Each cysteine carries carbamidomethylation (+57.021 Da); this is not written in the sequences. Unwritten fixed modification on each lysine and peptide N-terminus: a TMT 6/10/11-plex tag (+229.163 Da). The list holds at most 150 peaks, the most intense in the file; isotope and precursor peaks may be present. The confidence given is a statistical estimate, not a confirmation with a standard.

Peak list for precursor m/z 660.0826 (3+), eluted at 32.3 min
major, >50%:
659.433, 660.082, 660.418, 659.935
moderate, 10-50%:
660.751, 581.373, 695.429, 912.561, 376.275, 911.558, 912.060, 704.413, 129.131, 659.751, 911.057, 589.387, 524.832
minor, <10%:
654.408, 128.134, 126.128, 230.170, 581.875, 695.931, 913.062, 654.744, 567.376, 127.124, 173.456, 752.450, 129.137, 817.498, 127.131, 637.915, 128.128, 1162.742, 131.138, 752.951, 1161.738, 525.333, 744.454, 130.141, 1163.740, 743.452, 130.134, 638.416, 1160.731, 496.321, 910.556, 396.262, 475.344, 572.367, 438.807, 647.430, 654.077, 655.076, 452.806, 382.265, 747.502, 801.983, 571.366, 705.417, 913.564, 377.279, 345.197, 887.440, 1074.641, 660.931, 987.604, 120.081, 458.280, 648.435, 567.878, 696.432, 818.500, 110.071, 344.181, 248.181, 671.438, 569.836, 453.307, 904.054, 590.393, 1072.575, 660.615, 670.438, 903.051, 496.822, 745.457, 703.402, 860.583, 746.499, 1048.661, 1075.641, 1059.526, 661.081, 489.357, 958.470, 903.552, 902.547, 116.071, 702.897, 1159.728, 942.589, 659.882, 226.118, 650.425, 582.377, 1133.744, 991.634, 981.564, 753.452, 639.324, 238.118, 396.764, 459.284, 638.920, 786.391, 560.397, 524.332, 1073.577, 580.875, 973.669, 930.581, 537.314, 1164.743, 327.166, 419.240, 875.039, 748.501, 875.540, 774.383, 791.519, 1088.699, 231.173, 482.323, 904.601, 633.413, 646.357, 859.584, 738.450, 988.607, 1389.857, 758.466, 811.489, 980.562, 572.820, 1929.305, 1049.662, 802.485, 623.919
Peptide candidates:
#1 KGFLSGLLDNVK 0.99
Calculated monoisotopic mass: 1977.2231 Da
Mass error: +1.4 ppm
Backbone bonds with an ion: 9 of 11
Protein match: Mitochondrial import inner membrane translocase subunit TIM44 (TIMM44, O43615)
Residues whose order the peaks leave open: K1-F3
Ion assignments: 376.275 is y1+, 475.344 is y2+, 589.387 is y3+, 704.413 is y4+, 817.498 is y5+, 930.581 is y6+, 987.604 is y7+, 1074.641 is y8+, 791.519 is b3+, 396.262 is b3++, 904.601 is b4+, 452.806 is b4++, 991.634 is b5+, 496.321 is b5++, 1048.661 is b6+, 524.832 is b6++, 1161.738 is b7+, 581.373 is b7++, 637.915 is b8++, 1389.857 is b9+, 695.429 is b9++, 752.450 is b10++, 801.983 is b11++, 743.452 is b10-H2O++, 1133.744 is a7+, 654.077 is prec-H2O+++, 654.408 is prec-NH3+++, 660.082 is prec+++, 120.081 is imm F, 230.170 is intact tag, 126.128 is tag reporter, 127.124 is tag reporter, 127.131 is tag reporter, 128.128 is tag reporter, 128.134 is tag reporter, 129.131 is tag reporter, 129.137 is tag reporter, 130.134 is tag reporter, 130.141 is tag reporter, 131.138 is tag reporter, 231.173 is intact tag 13C, 377.279 is y1+ 13C, 396.764 is b3++ 13C, 453.307 is b4++ 13C, 496.822 is b5++ 13C, 525.333 is b6++ 13C, 581.875 is b7++ 13C, 582.377 is b7++ 13C2, 590.393 is y3+ 13C, 638.416 is b8++ 13C, 638.920 is b8++ 13C2, 654.744 is prec-NH3+++ 13C, 655.076 is prec-NH3+++ 13C2, 660.418 is prec+++ 13C, 660.751 is prec+++ 13C2, 661.081 is prec+++ 13C3, 695.931 is b9++ 13C, 696.432 is b9++ 13C2, 705.417 is y4+ 13C, 752.951 is b10++ 13C, 753.452 is b10++ 13C2, 802.485 is b11++ 13C, 818.500 is y5+ 13C, 988.607 is y7+ 13C, 1049.662 is b6+ 13C, 1075.641 is y8+ 13C, 1162.742 is b7+ 13C, 1163.740 is b7+ 13C2, 1164.743 is b7+ 13C3
Looks chimeric with: DLIVSALK, charge 2, m/z 658.93; its peaks: 458.280 is b2+, 489.357 is y2+, 560.397 is y3+, 571.366 is b3+, 647.430 is y4+, 670.438 is b4+, 746.499 is y5+, 859.584 is y6+

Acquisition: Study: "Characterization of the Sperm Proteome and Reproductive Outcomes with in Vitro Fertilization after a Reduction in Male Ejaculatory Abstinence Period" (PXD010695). The sample was prepared from Homo sapiens. Conditions of this sample: material: sperm from semen; clinical group: normal. enzyme=trypsin. These are HCD spectra acquired on Orbitrap Fusion.